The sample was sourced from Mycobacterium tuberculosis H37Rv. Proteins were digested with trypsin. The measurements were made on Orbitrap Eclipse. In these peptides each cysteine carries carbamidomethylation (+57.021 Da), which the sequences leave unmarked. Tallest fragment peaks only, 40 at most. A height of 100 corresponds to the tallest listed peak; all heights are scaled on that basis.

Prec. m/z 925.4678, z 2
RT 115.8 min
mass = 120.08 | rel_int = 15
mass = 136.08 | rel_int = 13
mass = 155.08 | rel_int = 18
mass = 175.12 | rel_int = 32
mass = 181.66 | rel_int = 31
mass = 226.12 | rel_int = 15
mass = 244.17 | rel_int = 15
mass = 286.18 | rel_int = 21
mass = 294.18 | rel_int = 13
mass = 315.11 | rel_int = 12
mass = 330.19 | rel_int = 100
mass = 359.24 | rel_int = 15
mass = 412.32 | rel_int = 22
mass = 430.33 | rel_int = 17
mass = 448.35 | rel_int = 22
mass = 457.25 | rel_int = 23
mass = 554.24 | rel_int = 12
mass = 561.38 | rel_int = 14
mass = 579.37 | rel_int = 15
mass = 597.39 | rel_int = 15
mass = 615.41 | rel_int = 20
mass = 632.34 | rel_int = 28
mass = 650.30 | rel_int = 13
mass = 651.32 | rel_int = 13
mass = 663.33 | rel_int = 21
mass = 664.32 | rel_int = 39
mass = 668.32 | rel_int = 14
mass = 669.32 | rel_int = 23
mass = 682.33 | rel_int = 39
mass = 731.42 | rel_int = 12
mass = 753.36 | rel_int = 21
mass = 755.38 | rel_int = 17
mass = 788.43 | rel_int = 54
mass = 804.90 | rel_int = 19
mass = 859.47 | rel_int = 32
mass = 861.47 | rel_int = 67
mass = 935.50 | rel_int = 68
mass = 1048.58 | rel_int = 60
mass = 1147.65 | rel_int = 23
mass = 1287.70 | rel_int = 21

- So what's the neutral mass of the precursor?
  Mass (neutral) 1848.921 Da, computed as (m/z − 1.00728) × 2.

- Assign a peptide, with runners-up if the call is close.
  IAGPCGM(ox)VIFGVTGDLAR (confidence 0.99)

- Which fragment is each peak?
  120.08 [F immonium] | 175.12 [y1] | 226.12 [int. AGP] | 315.11 [int. GPC] | 359.24 [y3] | 632.34 [y6] | 731.42 [y7] | 788.43 [y8] | 804.90 [y15++] | 935.50 [y9] | 1048.58 [y10] | 1147.65 [y11] | 1287.70 [y13-CH4SO]

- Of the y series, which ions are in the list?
  y1, y3, y6, y7, y8, y9, y10, y11 and y15.

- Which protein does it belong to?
  Glucose-6-phosphate 1-dehydrogenase 2 (zwf2, P9WN73), residues 25 to 42.

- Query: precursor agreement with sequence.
  The calculated m/z equals 925.4686; accordingly, the error equals -0.9 ppm.